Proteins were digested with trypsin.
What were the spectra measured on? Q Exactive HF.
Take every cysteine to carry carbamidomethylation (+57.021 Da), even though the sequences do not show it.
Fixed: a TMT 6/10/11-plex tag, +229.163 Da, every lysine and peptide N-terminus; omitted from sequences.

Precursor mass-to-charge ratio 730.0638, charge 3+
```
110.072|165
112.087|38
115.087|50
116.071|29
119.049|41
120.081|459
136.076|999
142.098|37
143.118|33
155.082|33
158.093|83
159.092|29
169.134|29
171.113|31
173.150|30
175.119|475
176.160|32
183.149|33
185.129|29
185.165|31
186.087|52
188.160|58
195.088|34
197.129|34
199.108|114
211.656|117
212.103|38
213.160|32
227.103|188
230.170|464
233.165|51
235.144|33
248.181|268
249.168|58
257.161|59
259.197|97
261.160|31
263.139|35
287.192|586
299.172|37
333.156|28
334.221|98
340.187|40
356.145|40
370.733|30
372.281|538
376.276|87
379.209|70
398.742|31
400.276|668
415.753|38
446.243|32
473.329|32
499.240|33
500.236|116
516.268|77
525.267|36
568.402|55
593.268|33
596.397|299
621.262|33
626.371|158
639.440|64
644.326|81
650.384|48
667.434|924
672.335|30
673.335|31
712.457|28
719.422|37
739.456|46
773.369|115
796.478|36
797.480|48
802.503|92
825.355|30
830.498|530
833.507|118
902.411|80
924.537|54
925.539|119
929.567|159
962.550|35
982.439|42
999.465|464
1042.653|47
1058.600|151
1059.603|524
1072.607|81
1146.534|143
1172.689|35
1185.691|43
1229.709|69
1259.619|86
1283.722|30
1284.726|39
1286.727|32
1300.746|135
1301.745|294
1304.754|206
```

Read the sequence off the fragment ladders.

The precursor at m/z 730.0638, charge 3+, has a neutral mass of 2187.170 Da.

Reading the y ions from the C-terminus, with water plus a proton (19.018) as the start:
y1 175.119: +156.101 = R
y3 379.209: +204.090 = a gap that fits F + G (order open)
y4 516.268: +137.059 = H
y5 644.326: +128.058 = Q
y6 773.369: +129.043 = E
y7 902.411: +129.042 = E
y8 999.465: +97.054 = P
y9 1146.534: +147.069 = F
y10 1259.619: +113.085 = L/I
Gap between the last y ion and the whole peptide (MH+): 928.56 = an open gap

b series (read from the N-terminus; start 1.007, a proton):
b1 287.192: +286.185 = G with the terminal +229.16
b2 400.276: +113.084 = L/I
b4 596.397: +196.121 = a gap that fits P + V (order open)
b5 667.434: +71.037 = A
b6 830.498: +163.064 = Y
b7 929.567: +99.069 = V
b8 1042.653: +113.086 = L/I

That gives GL{196.121}AYVLFPEEQH{204.090}R; these steps do not settle the rest. L is written for L/I.

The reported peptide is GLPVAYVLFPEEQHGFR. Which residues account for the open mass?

PV accounts for the 196.121 gap (calc. 196.121).
GF accounts for the 204.090 gap (calc. 204.090).
Peptide mass: 2187.168 Da (calculated).

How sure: almost certain, 99%
Identified fragments: 110.072 = immonium H, 112.087 = immonium R-NH3, 120.081 = immonium F, 136.076 = immonium Y, 143.118 = int(VA-CO), 158.093 = y1-NH3, 169.134 = int(PV-CO), 171.113 = int(VA), 175.119 = y1, 185.165 = int(VL-CO), 195.088 = int(HG), 197.129 = int(PV), 199.108 = int(PE-CO), 213.160 = int(VL), 227.103 = int(PE), 230.170 = whole tag, 233.165 = int(LF-CO), 235.144 = int(YV-CO), 259.197 = a1, 261.160 = int(LF), 263.139 = int(YV), 287.192 = b1, 356.145 = int(PEE), 372.281 = a2, 379.209 = y3, 400.276 = b2, 499.240 = y4-NH3, 500.236 = y8^2, 516.268 = y4, 568.402 = a4, 596.397 = b4, 621.262 = int(PEEQH), 639.440 = a5, 644.326 = y5, 667.434 = b5, 773.369 = y6, 802.503 = a6, 830.498 = b6, 902.411 = y7, 929.567 = b7, 982.439 = y8-NH3, 999.465 = y8, 1042.653 = b8, 1146.534 = y9, 1259.619 = y10
Looks chimeric with: GIPELGQFIVR/2 at m/z 729.44, with 626.371 = b4, 719.422 = y6, 739.456 = b5, 796.478 = b6, 924.537 = b7, 1058.600 = y9